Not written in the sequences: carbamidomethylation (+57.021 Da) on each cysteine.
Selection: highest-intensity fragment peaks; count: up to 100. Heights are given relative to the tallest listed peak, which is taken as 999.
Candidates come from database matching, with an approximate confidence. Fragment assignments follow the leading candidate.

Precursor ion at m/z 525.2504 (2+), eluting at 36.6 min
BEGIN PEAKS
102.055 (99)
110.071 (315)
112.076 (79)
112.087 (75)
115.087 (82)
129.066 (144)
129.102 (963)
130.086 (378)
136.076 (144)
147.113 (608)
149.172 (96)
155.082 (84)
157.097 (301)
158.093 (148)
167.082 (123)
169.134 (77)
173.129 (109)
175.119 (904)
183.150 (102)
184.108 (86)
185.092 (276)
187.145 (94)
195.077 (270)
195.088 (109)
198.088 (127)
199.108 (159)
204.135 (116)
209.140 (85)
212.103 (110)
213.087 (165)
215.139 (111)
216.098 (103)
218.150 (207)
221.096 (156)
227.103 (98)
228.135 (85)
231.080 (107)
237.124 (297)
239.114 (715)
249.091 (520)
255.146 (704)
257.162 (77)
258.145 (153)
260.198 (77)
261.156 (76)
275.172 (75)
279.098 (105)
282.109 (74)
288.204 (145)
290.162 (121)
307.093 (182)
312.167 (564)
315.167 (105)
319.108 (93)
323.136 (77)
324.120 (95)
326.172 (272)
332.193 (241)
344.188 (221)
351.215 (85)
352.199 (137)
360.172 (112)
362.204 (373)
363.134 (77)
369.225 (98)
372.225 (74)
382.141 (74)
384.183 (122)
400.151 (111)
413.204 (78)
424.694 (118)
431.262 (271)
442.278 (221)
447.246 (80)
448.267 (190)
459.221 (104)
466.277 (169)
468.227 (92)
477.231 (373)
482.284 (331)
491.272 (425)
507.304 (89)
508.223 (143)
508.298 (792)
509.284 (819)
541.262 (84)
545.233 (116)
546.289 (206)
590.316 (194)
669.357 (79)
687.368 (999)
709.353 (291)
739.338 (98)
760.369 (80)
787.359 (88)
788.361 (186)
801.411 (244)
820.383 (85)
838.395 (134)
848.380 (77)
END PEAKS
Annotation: y6+ at 687.368, y1-H2O+ at 129.102, y1+ at 147.113, b2+ at 249.091, y1-NH3+ at 130.086, y3+ at 362.204, y4+ at 477.231, b2-CH4SO+ at 185.092, int(PLD) at 326.172, y7+ at 801.411, y6++ at 344.188, y5+ at 590.316, a2+ at 221.096, y2-NH3+ at 258.145, b2-H2O+ at 231.080, y4-H2O+ at 459.221, int(PLDSQ) at 541.262, y6-H2O+ at 669.357, int(PLDS) at 413.204, y2-H2O+ at 257.162, b3+ at 363.134, y2+ at 275.172
Plausible peptides: {"M[+15.9949]TNPLDSQK": "99%"}
PTMs: oxidation on M1
Chemical formula: C42H72N12O17S
Mass error: +0.3 ppm
Share of listed intensity explained: 31%
Backbone bonds with an ion: 7 of 8
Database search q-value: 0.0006
From protein: Peptidase S8/S53 domain-containing protein (HMPREF0397_0469, D5RB84)

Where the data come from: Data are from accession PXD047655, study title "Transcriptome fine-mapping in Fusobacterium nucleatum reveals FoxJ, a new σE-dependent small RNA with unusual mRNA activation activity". The material is from Fusobacterium nucleatum subsp. nucleatum ATCC 23726. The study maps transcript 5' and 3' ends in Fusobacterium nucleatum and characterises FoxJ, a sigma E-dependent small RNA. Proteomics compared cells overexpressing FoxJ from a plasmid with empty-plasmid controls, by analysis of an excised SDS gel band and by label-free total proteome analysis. Experimental condition: strain: ATCC 23726; material: cells; genome: NZ_CP028109.1. Protease for the digest: trypsin. Spectra were recorded on Orbitrap Fusion using HCD fragmentation.